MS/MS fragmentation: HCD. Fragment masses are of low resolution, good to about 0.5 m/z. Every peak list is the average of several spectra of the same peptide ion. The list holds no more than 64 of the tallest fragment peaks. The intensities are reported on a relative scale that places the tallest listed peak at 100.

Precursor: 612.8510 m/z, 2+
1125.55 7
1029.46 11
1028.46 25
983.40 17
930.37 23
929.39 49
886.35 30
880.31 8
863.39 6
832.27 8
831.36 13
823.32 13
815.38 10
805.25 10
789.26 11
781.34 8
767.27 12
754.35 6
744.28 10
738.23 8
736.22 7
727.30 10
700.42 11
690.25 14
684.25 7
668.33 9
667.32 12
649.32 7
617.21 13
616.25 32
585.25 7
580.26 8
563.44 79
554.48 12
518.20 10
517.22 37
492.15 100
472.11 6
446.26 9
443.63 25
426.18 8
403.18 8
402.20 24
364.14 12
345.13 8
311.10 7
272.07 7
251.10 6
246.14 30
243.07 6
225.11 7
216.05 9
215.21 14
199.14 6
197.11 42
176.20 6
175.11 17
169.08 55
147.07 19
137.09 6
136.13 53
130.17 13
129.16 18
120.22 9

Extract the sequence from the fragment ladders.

Precursor record: m/z 612.8510 | charge 2+ | neutral mass 1223.687 Da.

y series, C-terminal residue first, counted from water plus a proton (19.018):
y1 147.07: +128.05 = K/Q
y2 246.14: +99.07 = V
y3 345.13: +98.99 = V
y? 700.42: +355.29 = a stretch of undetermined residues
y? 815.38: +114.96 = D
y? 929.39: +114.01 = N
y? 1028.46: +99.07 = V
y? 1125.55: +97.09 = P
Intact peptide (MH+) less the final y ion: 99.14 = V

b series, N-terminal residue first, counted from a proton (1.007):
b2 197.11: +196.10 = tentatively P + V, order unknown
b? 767.27: +570.16 = a stretch of undetermined residues
b? 880.31: +113.04 = L/I
(MH+ - H2O) less the final b ion: 326.37 = maybe Y + Y

Joining the ladders at b 767.27 and y 700.42: 241.99 = tentatively E + L/I, or K/Q + N, order unknown

Partial sequence: VPVND{241.99}LVV(K/Q). Read L as L or I.

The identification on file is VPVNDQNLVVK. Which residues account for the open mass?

241.99 Da is QN, whose residues add up to 242.102.
Calculated mass 1223.687 Da; observed 1223.687 Da.

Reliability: 0.99
Matched peaks:
y_10^2 563.44
a_2 169.08
y_8 929.39
b_2 197.11
y_2 246.14
y_9 1028.46
y_8 13C 930.37
y_1 147.07
y_1-H2O 129.16
b_7 767.27
y_6 700.42
y_9 13C 1029.46
y_7 815.38
b_8 880.31
y_3 345.13
y_10 1125.55
b_8-NH3 863.39